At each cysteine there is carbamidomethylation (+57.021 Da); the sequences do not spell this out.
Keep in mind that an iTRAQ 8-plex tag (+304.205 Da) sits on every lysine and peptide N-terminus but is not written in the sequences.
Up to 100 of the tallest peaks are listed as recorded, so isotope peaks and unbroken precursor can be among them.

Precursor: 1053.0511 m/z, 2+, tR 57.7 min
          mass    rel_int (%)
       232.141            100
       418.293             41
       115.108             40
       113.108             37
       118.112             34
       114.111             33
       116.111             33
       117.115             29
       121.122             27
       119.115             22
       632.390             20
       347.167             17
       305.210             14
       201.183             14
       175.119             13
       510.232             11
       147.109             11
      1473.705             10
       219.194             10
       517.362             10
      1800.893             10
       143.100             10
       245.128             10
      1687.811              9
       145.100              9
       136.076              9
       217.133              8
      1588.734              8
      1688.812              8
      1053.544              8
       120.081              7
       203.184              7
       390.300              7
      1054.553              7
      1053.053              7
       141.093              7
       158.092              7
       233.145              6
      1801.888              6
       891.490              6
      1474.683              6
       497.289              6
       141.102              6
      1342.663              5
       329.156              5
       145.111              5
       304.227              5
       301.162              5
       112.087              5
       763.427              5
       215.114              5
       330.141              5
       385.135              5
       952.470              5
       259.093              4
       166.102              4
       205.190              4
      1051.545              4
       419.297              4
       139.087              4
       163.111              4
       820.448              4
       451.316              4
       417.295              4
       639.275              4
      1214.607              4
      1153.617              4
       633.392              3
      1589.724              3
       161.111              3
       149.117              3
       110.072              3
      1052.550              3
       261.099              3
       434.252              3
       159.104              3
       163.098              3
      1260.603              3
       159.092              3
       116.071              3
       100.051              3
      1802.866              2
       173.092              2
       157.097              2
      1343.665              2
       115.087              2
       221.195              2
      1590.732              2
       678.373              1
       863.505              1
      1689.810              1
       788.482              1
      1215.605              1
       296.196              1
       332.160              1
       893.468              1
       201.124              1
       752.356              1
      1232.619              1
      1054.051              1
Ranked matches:
#1 IVDMGAYVSLLEYDGR	90%
Modifications: only the fixed ones
Molecular formula: C87[13C]7H149N22[15N]O29S
Error: +2.8 ppm
Matched intensity: 72%
From protein: S1 motif domain-containing protein (PCOR1329_LOCUS77525, A0ABN9XKH7)
Matched peaks: 112.087: R-NH3 immonium, 113.108: reporter, 114.111: reporter, 115.108: reporter, 116.111: reporter, 117.115: reporter, 118.112: reporter, 119.115: reporter, 121.122: reporter, 136.076: Y immonium, 158.092: y1-NH3, 175.119: y1, 201.124: SL internal, 215.114: y2-NH3, 232.141: y2, 233.145: y2+i, 305.210: tag ion, 329.156: y3-H2O, 330.141: y3-NH3, 347.167: y3, 390.300: a1, 418.293: b1, 419.297: b1+i, 510.232: y4, 517.362: b2, 632.390: b3, 633.392: b3+i, 639.275: y5, 752.356: y6, 763.427: b4, 820.448: b5, 891.490: b6, 952.470: y8, 1053.053: parent^2, 1153.617: b8, 1214.607: y10, 1215.605: y10+i, 1342.663: y12, 1343.665: y12+i, 1473.705: y13, 1588.734: y14, 1589.724: y14+i, 1590.732: y14+2i, 1687.811: y15, 1688.812: y15+i, 1689.810: y15+2i

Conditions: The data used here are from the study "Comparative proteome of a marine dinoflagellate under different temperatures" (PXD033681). Sample origin: Prorocentrum donghaiense. Experimental condition: material: cells; medium: K medium in filtered seawater (30 psu); itraq mix: 19, 22, 25 and 28 °C, two biological replicates each. The sample was digested using trypsin. The measurements used Q Exactive as the mass spectrometer and HCD for fragmentation.